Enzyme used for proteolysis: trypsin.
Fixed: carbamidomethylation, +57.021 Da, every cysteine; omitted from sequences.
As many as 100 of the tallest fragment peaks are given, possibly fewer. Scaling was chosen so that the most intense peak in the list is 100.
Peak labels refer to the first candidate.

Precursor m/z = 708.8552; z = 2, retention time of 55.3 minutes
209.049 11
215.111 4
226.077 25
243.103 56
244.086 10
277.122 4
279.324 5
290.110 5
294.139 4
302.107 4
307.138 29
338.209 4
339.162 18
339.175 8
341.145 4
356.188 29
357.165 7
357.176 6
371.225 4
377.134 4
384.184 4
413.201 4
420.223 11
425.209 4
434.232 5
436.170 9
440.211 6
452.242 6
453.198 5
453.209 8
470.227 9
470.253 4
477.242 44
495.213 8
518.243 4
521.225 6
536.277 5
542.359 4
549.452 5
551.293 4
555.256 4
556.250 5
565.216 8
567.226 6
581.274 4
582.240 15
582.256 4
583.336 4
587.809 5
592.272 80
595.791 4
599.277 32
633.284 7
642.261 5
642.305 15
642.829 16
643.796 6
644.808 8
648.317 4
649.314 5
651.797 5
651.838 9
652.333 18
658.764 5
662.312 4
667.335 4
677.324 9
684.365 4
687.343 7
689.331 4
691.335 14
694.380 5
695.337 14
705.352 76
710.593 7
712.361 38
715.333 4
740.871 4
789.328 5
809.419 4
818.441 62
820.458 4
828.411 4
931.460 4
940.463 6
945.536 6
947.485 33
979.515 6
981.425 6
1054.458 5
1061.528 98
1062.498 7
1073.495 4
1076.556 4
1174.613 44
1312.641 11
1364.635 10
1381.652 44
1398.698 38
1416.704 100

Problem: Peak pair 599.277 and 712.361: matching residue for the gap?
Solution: Difference 113.084, in line with leucine or isoleucine (L/I) (residue mass 113.084).

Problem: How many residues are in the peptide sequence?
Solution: Number of residues: 12.

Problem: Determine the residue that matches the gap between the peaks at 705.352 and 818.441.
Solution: Taking the difference yields 113.089, in agreement with leucine or isoleucine (L/I), residue mass 113.084.

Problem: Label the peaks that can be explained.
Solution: 307.138 y2 | 420.223 y3 | 477.242 y4 | 592.272 y5 | 705.352 y6 | 818.441 y7 | 947.485 y8 | 1061.528 y9 | 1174.613 y10 | 587.809 y10++ | 651.838 y11++ | 243.103 b2 | 356.188 b3 | 470.227 b4 | 599.277 b5 | 712.361 b6 | 940.463 b8 | 290.110 y2-NH3 | 687.343 y6-H2O | 642.829 y11-H2O++ | 226.077 b2-NH3 | 339.162 b3-NH3 | 453.209 b4-NH3 | 581.274 b5-H2O | 582.256 b5-NH3 | 695.337 b6-NH3 | 215.111 a2 | 684.365 a6 | 1416.704 p | 357.176 int(INE)

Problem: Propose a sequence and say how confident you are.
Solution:
  NQINELIDGICK (prob. 99%)

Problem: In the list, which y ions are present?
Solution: y2, y3, y4, y5, y6, y7, y8, y9, y10 and y11.